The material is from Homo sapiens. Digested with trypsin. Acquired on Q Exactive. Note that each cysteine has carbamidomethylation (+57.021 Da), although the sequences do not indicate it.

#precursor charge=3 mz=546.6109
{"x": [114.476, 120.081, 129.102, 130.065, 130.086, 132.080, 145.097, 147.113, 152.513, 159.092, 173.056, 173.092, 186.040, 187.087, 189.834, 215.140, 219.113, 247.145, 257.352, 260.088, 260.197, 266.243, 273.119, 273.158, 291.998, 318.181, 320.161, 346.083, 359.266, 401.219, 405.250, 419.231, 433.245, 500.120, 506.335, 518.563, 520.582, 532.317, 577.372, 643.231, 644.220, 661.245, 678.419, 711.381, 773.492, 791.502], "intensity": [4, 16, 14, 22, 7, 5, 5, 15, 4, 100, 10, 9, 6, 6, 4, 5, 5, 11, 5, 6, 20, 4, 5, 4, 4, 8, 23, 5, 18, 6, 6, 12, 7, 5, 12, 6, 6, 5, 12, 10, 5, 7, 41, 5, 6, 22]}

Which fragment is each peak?
147.113 = y1 +K, 260.197 = y2 +L, 359.266 = y3 +V, 506.335 = y4 +F, 577.372 = y5 +A, 678.419 = y6 +T, 791.502 = y7 +L, 173.056 = b2 +GN(+0.98), 260.088 = b3 +S, 661.245 = b7, 129.102 = y1-H2O, 130.086 = y1-NH3, 773.492 = y7-H2O, 643.231 = b7-H2O, 644.220 = b7-NH3, 145.097 = internal-TA-CO, 173.092 = internal-TA, 215.140 = internal-LT, 219.113 = internal-AF, 247.145 = internal-FV, 273.119 = internal-GNT, 318.181 = internal-AFV, 320.161 = internal-TAF, 401.219 = internal-TWL, 419.231 = internal-TAFV, 433.245 = internal-LTAF, 120.081 = imm F, 159.092 = imm W

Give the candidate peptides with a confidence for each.
GN(+0.98)SEGNTWLTAFVLK
Estimated probability: 0.95
Runners-up: none close

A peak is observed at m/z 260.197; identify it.
That peak, m/z 260.197, is y2: the last 2 residues (LK), charge 1+.